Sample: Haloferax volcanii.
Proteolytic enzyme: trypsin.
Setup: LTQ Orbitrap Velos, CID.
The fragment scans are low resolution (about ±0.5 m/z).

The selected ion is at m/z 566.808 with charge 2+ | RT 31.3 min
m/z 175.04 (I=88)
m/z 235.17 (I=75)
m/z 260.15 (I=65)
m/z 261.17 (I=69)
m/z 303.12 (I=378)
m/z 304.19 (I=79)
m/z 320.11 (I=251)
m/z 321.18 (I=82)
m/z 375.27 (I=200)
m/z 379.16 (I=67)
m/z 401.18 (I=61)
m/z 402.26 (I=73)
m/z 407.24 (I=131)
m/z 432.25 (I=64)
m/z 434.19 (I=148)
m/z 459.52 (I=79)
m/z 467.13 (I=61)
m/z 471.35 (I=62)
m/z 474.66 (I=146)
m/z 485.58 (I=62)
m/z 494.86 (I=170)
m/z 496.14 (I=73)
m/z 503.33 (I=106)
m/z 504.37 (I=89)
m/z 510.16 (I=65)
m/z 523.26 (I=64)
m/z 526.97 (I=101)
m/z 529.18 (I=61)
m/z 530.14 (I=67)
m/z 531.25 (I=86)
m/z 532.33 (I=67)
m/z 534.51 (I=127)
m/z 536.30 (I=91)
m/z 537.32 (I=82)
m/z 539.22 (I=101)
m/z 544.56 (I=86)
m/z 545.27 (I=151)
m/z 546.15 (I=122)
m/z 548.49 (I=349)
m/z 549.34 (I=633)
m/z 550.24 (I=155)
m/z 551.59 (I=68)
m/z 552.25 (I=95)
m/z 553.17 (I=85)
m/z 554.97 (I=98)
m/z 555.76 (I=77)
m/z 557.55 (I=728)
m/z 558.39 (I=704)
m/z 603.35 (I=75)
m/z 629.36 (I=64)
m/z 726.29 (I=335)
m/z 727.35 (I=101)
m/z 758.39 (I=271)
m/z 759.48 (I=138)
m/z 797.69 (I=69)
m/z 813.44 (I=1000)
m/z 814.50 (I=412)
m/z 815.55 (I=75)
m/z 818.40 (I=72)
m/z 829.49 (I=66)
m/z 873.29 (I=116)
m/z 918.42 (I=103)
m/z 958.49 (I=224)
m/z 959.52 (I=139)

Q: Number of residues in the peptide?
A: Peptide length = 9 residues.

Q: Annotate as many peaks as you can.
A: 175.04 is y1 +R | 304.19 is y2 +E | 375.27 is y3 +A | 603.35 is y5 +VE | 813.44 is y7 +PL | 407.24 is y7^2 | 320.11 is b2 +YR | 629.36 is b5 +PLV | 758.39 is b6 +E | 829.49 is b7 +A | 958.49 is b8 +E | 303.12 is b2-NH3 | 557.55 is precursor-H2O^2 | 759.48 is b6 13C | 814.50 is y7 13C | 959.52 is b8 13C

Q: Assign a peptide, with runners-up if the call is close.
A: YRPLVEAER (99%)